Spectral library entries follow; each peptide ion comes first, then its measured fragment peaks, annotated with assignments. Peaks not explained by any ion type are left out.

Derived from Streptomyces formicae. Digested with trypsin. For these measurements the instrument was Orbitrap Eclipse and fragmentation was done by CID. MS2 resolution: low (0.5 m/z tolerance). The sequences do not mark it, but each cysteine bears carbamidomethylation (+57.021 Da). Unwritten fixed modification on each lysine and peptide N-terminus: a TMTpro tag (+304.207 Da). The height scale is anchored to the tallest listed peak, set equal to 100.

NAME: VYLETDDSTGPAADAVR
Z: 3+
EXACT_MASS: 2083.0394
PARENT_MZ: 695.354
| ProductMz | Abundance | label |
| :-: | :-: | :-: |
| 1140.61 | 11 | b7 |
| 1025.59 | 11 | b6 |
| 955.38 | 58 | b16²⁺ |
| 910.52 | 11 | b5 |
| 905.95 | 26 | b15²⁺ |
| 857.38 | 22 | y9 |
| 812.83 | 32 | b13²⁺ |
| 810.42 | 14 | b4 13C |
| 809.48 | 32 | b4 |
| 777.32 | 9 | b12²⁺ |
| 757.44 | 29 | y8 13C |
| 756.43 | 100 | y8 |
| 700.42 | 12 | y7 13C |
| 699.28 | 34 | y7 |
| 655.81 | 95 | b9-H2O²⁺ |
| 638.32 | 20 | y13²⁺ |
| 614.22 | 33 | b8²⁺ |
| 567.32 | 14 | b2 |
| 531.28 | 11 | y5 |
| 530.26 | 9 | y11²⁺ |
| 460.24 | 32 | y4 |
| 404.25 | 10 | b1 |
| 345.17 | 16 | y3 |
END
Confidence: very strong